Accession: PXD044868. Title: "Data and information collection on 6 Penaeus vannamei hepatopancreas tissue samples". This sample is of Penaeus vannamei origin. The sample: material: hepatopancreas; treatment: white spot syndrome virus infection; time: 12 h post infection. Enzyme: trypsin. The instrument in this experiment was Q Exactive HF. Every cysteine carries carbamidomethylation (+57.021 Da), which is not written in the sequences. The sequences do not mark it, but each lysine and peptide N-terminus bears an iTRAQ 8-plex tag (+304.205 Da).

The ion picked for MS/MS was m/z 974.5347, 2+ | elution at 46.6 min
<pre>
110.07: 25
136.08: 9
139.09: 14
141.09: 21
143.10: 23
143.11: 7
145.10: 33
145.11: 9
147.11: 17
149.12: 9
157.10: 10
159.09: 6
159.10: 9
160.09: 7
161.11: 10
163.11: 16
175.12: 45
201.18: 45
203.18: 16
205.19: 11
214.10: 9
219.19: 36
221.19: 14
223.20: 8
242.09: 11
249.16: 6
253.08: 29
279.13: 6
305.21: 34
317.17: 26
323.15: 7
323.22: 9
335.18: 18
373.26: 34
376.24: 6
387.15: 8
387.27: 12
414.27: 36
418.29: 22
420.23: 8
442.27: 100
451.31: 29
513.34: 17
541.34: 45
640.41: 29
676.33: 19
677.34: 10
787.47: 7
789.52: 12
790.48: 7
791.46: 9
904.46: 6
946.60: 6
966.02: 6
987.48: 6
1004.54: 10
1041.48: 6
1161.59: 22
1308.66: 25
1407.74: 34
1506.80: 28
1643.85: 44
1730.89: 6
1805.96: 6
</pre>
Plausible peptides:
1) HVVFGTVVEGMDVVR - very high
Molecular formula: C80[13C]7H142N23[15N]O24S
Intensity explained: 39%
Bond coverage: 7 of 14
Precursor neutral mass: 1947.055 Da
Residues the ladder does not order: G5-V7, V8-D12
Ions assigned:
immonium H: 110.07
y1: 175.12
y3: 373.26
a1: 414.27
b1: 442.27
a2: 513.34
b2: 541.34
b3: 640.41
b4: 787.47
y8: 904.46
p-NH3^2: 966.02
y11: 1161.59
y12: 1308.66
y13: 1407.74
y14: 1506.80